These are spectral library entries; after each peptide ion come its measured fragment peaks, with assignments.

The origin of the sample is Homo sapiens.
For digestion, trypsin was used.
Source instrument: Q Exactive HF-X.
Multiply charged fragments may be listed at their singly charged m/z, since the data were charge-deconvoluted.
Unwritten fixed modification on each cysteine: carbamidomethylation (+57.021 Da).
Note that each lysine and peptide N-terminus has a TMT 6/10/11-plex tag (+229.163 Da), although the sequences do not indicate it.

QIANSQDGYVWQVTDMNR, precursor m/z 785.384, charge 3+
(101.071, 9) = imm Q
(110.072, 13)
(120.081, 9)
(132.081, 8)
(136.076, 100) = imm Y
(159.092, 67) = imm W
(170.060, 18)
(175.119, 31) = y1
(187.087, 8)
(204.114, 8)
(230.171, 52) = tag ion
(272.136, 15) = y2-NH3
(286.156, 8) = internal VW
(289.163, 7) = y2
(298.120, 18)
(315.147, 24) = internal WQ
(330.234, 7) = a1
(358.230, 44) = b1
(376.277, 13)
(420.203, 60) = y3
(443.319, 8) = a2
(471.315, 50) = b2
(535.231, 14) = y4
(542.352, 53) = b3
(614.373, 10)
(636.279, 35) = y5
(656.395, 50) = b4
(725.417, 12) = b5-H2O
(735.347, 38) = y6
(743.426, 31) = b5
(846.381, 19) = y7-NH3
(863.406, 23) = y7
(871.486, 12) = b6
(986.513, 30) = b7
(1043.535, 56) = b8
(1049.486, 51) = y8
(1148.556, 16) = y9
(1178.604, 19) = a9
(1206.599, 24) = b9
(1305.666, 8) = b10
Confidence: 99%

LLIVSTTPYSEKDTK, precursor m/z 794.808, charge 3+
(110.071, 14)
(120.081, 4)
(136.076, 8) = imm Y
(173.150, 7)
(175.119, 5)
(176.160, 6)
(186.153, 4)
(188.160, 5)
(199.181, 5) = internal LI-CO
(227.176, 7) = internal LI
(230.171, 100) = tag ion
(248.181, 5)
(315.260, 23) = a1
(343.255, 51) = b1
(376.276, 13) = y1
(428.344, 7) = a2
(456.339, 50) = b2
(477.324, 28) = y2
(541.429, 5) = a3
(569.424, 37) = b3
(592.352, 6) = y3
(668.492, 17) = b4
(755.525, 8) = b5
(838.562, 6) = b6-H2O
(949.487, 4) = internal PYSEKD
(949.610, 11) = y4
(1078.654, 4) = y5
(1165.687, 10) = y6
(1268.676, 12)
(1425.802, 41) = y8
(1526.849, 6) = y9
(1557.802, 6)
(1627.894, 6) = y10
(1706.907, 4)
(1714.929, 15) = y11
(1813.998, 12) = y12
(1928.087, 6)
(2041.172, 4)
(2226.292, 22)
(2382.418, 59) = p
Confidence: 99%

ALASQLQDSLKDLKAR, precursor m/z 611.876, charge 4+
(101.071, 20) = imm Q
(102.055, 11)
(110.072, 10)
(175.119, 25) = y1
(201.124, 11) = internal SL
(230.171, 61) = tag ion
(273.213, 9) = a1
(301.208, 23) = b1
(376.277, 40)
(399.259, 7)
(414.293, 30) = b2
(485.330, 42) = b3
(489.361, 25)
(554.352, 19) = b4-H2O
(572.362, 27) = b4
(589.389, 12)
(602.446, 9)
(632.326, 9)
(633.329, 13)
(673.412, 7) = internal DSLK
(682.412, 10) = b5-H2O
(700.421, 30) = b5
(716.500, 61) = y4
(813.505, 9) = b6
(1056.593, 10) = b8
(1233.785, 19)
(1388.903, 68) = y8
(1486.906, 8) = y9-NH3
(1503.932, 24) = y9
(1614.967, 20) = y10-NH3
(1631.990, 24) = y10
(1728.992, 12) = b12
(1745.076, 21) = y11
(1856.108, 7) = y12-NH3
(1960.163, 7) = y13
(2031.201, 11) = y14
(2271.347, 22)
(2288.367, 73)
(2427.463, 19)
(2444.486, 100) = p
Confidence: 99%

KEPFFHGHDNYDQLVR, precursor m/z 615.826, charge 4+
(110.071, 40) = imm H
(120.081, 7) = imm F
(136.076, 3) = imm Y
(167.093, 6)
(175.119, 15) = y1
(195.088, 6)
(230.171, 28) = tag ion
(317.204, 6)
(376.277, 6)
(409.220, 3)
(473.329, 15)
(503.267, 4)
(515.304, 6)
(515.332, 10) = y4
(630.358, 5) = y5
(646.362, 8)
(688.478, 6) = a2
(716.472, 10) = b2
(759.447, 7)
(793.423, 4) = y6
(907.465, 8) = y7
(932.599, 13) = a4
(960.594, 18) = b4
(1022.493, 10) = y8
(1074.644, 5)
(1076.653, 5)
(1079.668, 19) = a5
(1098.597, 12)
(1107.663, 20) = b5
(1166.730, 17)
(1216.728, 11) = a6
(1230.767, 100)
(1244.722, 8) = b6
(1301.744, 12) = b7
(1410.808, 12)
(1437.785, 5)
(1553.829, 8) = b9
(1667.871, 7) = b10
(1688.871, 8)
(1945.965, 7) = b12
Confidence: 99%